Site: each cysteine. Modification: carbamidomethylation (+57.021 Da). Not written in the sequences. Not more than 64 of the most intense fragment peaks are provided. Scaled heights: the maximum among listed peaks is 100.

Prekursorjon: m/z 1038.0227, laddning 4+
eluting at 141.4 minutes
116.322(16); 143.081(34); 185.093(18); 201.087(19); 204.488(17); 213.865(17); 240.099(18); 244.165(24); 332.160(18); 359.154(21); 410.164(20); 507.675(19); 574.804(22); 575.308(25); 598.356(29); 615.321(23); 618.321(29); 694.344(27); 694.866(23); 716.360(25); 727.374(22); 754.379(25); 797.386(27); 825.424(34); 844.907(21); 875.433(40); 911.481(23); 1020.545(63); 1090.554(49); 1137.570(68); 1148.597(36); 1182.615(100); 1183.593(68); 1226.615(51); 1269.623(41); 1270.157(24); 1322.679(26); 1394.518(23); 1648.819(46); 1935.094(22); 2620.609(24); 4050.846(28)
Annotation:
  244.165 y2 +PK
  598.356 y5 +PEK
  911.481 y8 +PSE
  1137.570 y10 +PE
  1648.819 y15
  875.433 y16++ +T
  1090.554 y20++
  727.374 y20+++
  1182.615 y22++ +PS
  1269.623 y24++ +SS
  143.081 b2 +AA
  1020.545 b10
  1148.597 b11 +Q
  574.804 b11++
  618.321 b12++ +S
  1322.679 b13 +S
  754.379 b15-NH3++
  797.386 b16-H2O++
  185.093 int SP
  201.087 int AE
  332.160 int PYA
  359.154 int SSSP
  575.308 b11++ isotope
ID: AAAENITHVLQSSTTSSSPSPYAVTPAETLPEPSEPEKPK
Probability correct: 90%
Alternative assignments: nothing close
Elemental formula: C180H286N46O66; Calculated monoisotopic mass: 4148.0437 Da; Precursor mass error: +4.3 ppm; Explained intensity: 62%; Bond coverage: 14 of 39; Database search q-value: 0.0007; Source protein: Uncharacterized protein (LOC112281545, A9TQB2); Residues: 154-193; Residues the ladder does not order: A3-L10, T14-S16, P19-S20, P21-V24, P26-L30, P31-E32, P33-E35, P36-K38, P39-K40

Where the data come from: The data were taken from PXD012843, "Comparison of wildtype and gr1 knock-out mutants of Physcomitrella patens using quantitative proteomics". Source organism: Physcomitrium patens. Experimental condition: material: protonema; treatment: high light; time: 1 h; mixed genotypes: wild type background (plastid roGFP2 sensor line) and gr1 knockout. The digesting enzyme was trypsin. The peptide ions were fragmented by HCD; the mass spectrometer was Q Exactive.